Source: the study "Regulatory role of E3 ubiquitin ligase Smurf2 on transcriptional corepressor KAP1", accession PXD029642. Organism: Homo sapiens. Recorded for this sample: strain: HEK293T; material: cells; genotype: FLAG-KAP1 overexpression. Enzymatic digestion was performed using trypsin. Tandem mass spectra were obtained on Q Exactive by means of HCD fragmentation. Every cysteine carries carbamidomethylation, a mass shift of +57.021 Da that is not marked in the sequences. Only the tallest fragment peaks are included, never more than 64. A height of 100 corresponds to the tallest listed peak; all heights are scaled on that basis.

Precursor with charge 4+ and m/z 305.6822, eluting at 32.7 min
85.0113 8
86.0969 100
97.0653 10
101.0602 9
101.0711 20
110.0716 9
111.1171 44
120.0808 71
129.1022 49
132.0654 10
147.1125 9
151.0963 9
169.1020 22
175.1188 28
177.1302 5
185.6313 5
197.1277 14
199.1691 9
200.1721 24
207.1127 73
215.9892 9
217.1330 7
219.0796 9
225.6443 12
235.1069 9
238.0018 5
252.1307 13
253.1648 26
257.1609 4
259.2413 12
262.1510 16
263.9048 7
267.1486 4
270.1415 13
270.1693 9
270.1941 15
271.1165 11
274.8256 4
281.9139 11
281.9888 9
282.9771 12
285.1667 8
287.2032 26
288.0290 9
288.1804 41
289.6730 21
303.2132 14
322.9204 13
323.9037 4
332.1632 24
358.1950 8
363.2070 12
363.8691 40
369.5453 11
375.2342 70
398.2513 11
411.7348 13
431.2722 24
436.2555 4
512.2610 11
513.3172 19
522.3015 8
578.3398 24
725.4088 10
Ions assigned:
175.1188,y1
303.2132,y2
431.2722,y3
578.3398,y4
289.6730,y4^2
725.4088,y5
363.2070,y5^2
411.7348,y6^2
274.8256,y6^3
369.5453,y8^3
270.1941,b2
398.2513,b3
253.1648,b2-NH3
86.0969,imm. L/I
101.0711,imm. Q
120.0808,imm. F
Rank 1: LRQPFFQKR (confidence 99%)
Modifications: none; Formula: C57H90N18O12; Calculated monoisotopic mass: 1218.6986 Da; Mass error: +0.9 ppm; Intensity explained: 35%; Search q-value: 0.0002; Neutral mass: 1218.700 Da